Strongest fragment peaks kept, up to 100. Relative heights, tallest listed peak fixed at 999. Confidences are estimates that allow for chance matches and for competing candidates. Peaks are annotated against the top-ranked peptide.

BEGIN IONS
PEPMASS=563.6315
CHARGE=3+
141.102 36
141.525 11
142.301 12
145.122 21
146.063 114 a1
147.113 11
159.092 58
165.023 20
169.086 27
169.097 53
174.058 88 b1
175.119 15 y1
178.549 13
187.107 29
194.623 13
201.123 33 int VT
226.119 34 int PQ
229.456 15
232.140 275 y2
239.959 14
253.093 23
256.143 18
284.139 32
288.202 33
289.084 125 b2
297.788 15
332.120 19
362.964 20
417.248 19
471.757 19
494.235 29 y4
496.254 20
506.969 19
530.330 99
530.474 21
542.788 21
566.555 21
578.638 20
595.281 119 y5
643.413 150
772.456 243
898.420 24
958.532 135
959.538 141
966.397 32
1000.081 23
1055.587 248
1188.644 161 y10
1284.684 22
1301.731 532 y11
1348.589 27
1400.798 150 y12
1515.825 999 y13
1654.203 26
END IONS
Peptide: (+42.01)-MDVLRPQIVTFDGR
P(correct): 99%
Lower-ranked matches: none close
Mods: acetylation on the N-terminus
Formula: C74H121N21O22S
Mass error: +0.6 ppm
Backbone bonds with an ion: 8 of 13
Measured neutral mass: 1687.873 Da

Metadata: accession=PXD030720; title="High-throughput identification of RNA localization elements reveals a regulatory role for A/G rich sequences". Sample organism: Mus musculus. Sample details: material: RNA pull-down eluate from differentiated neuronal cell lysate; extract: desthiobiotinylated RNA affinity purification. The sample was digested using trypsin. What were the spectra measured on? Q Exactive HF. The peak lists were processed by MaxQuant, which moves fragments of known charge to their 1+ m/z.